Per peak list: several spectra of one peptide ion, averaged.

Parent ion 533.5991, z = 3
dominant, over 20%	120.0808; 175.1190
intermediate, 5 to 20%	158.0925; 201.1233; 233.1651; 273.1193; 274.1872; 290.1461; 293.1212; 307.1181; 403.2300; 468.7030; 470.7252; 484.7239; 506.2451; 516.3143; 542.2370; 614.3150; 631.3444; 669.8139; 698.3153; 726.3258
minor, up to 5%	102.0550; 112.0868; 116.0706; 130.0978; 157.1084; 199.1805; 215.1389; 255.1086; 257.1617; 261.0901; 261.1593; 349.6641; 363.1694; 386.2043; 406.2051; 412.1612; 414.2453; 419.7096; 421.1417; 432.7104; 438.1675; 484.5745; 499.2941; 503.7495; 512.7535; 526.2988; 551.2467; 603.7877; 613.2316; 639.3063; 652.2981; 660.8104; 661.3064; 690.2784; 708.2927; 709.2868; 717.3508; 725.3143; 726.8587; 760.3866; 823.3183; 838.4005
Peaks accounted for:
- 175.12: y_1 +R
- 290.15: y_2 +D
- 403.23: y_3 +L
- 516.31: y_4 +I
- 631.34: y_5 +D
- 760.39: y_6 +E
- 669.81: y_11^2
- 484.57: y_12^3 +L
- 261.16: b_2 +FL
- 613.23: b_5 +NAE(+37.96)
- 726.33: b_6 +I
- 157.11: y_1-H2O
- 158.09: y_1-NH3
- 273.12: y_2-NH3
- 386.20: y_3-NH3
- 499.29: y_4-NH3
- 614.32: y_5-NH3
- 603.79: y_10-H2O^2
- 660.81: y_11-H2O^2
- 661.31: y_11-NH3^2
- 717.35: y_12-H2O^2
- 709.29: b_6-NH3
- 233.17: a_2
- 102.06: Imm-E
- 112.09: Imm-R-NH3
- 120.08: Imm-F
Candidates, best first:
  FLNAEIIEDILDR with a potassium ion in place of a proton (+37.956 Da) (unlocalised) (confident)
Taxon: Escherichia coli

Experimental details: The sample under study is from Escherichia coli. The spectra were recorded with HCD fragmentation.